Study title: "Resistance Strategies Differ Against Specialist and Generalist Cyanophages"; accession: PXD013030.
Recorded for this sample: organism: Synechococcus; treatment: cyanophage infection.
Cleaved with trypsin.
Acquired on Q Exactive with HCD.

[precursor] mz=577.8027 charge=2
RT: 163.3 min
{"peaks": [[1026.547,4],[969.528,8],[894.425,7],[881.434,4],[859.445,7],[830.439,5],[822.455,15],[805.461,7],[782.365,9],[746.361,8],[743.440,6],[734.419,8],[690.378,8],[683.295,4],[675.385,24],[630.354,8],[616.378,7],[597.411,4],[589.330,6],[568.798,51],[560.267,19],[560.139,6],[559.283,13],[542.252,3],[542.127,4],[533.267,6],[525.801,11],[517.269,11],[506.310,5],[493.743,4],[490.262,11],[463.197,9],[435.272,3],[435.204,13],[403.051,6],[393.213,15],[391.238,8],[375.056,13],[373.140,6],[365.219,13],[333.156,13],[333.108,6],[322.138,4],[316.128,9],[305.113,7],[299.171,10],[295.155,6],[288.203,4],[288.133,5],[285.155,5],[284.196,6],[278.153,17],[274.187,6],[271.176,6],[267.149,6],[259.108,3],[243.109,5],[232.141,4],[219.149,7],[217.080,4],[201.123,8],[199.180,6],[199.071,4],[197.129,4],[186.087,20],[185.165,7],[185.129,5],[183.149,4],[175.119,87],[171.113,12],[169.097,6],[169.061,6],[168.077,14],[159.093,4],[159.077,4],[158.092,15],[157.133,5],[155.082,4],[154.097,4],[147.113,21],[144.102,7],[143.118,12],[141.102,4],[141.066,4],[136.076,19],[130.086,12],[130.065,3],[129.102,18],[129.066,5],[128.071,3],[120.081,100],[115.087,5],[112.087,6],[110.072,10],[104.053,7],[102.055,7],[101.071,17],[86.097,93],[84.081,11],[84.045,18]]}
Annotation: 147.11 (y1); 278.15 (y2); 391.24 (y3); 675.39 (y6); 822.46 (y7); 969.53 (y8); 1026.55 (y9); 186.09 (b2); 333.16 (b3); 129.10 (y1-H2O); 130.09 (y1-NH3); 168.08 (b2-H2O); 169.06 (b2-NH3); 316.13 (b3-NH3); 463.20 (b4-NH3); 746.36 (b7-H2O); 859.45 (b8-H2O); 101.07 (a1); 158.09 (a2); 568.80 (precursor-H2O++); 285.16 (internal-VGQ); 299.17 (internal-GQL); 84.05 (imm. Q-NH3); 84.08 (imm. K-NH3); 86.10 (imm. L/I); 104.05 (imm. M); 120.08 (imm. F); 159.09 (a2 M+1)
Proposed peptides:
* QGFFVGQLMK (0.99)
Error: -3.9 ppm | Explained intensity: 49% | Bond coverage: 7 of 9 | Cleavage: one end was not made by the enzyme | Stretches of unproven order: V5-Q7